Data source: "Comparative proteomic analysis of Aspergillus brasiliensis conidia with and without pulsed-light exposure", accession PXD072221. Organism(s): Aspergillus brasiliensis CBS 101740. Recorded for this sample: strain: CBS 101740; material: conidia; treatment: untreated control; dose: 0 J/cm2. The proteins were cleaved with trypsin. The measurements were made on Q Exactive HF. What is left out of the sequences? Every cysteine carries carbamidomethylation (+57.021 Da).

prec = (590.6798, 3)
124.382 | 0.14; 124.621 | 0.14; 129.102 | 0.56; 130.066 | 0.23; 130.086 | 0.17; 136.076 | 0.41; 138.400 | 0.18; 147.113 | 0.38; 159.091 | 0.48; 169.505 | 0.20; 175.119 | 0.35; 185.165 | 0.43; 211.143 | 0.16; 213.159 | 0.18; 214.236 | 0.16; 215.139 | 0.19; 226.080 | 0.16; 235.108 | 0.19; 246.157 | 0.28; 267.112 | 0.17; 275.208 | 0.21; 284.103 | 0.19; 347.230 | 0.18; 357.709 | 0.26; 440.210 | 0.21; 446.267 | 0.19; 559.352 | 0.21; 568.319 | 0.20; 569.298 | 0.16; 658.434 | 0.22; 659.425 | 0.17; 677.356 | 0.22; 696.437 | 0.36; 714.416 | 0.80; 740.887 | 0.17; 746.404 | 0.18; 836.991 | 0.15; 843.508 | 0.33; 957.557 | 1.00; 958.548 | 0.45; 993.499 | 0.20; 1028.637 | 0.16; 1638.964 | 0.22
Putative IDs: {"VLIRVDFNVPLNDKK": "firm, 99%"}
Mods: none
Chemical formula: C81H136N22O22
Theoretical neutral mass: 1769.0200 Da
Precursor error: -1.3 ppm
Explained intensity: 40%
Protein's organism: Aspergillus brasiliensis
Residues whose order the peaks leave open: V1-L2, I3-D6, P10-D13
Annotation:
124.382 | 0.14 = none; 124.621 | 0.14 = none; 129.102 | 0.56 = y1-H2O; 130.066 | 0.23 = none; 130.086 | 0.17 = y1-NH3; 136.076 | 0.41 = none; 138.400 | 0.18 = none; 147.113 | 0.38 = y1; 159.091 | 0.48 = none; 169.505 | 0.20 = none; 175.119 | 0.35 = none; 185.165 | 0.43 = a2; 211.143 | 0.16 = none; 213.159 | 0.18 = b2; 214.236 | 0.16 = none; 215.139 | 0.19 = none; 226.080 | 0.16 = none; 235.108 | 0.19 = none; 246.157 | 0.28 = none; 267.112 | 0.17 = none; 275.208 | 0.21 = y2; 284.103 | 0.19 = none; 347.230 | 0.18 = none; 357.709 | 0.26 = y6^2; 440.210 | 0.21 = none; 446.267 | 0.19 = none; 559.352 | 0.21 = none; 568.319 | 0.20 = none; 569.298 | 0.16 = none; 658.434 | 0.22 = none; 659.425 | 0.17 = none; 677.356 | 0.22 = none; 696.437 | 0.36 = b6; 714.416 | 0.80 = y6; 740.887 | 0.17 = none; 746.404 | 0.18 = none; 836.991 | 0.15 = none; 843.508 | 0.33 = b7; 957.557 | 1.00 = b8; 958.548 | 0.45 = none; 993.499 | 0.20 = none; 1028.637 | 0.16 = none; 1638.964 | 0.22 = none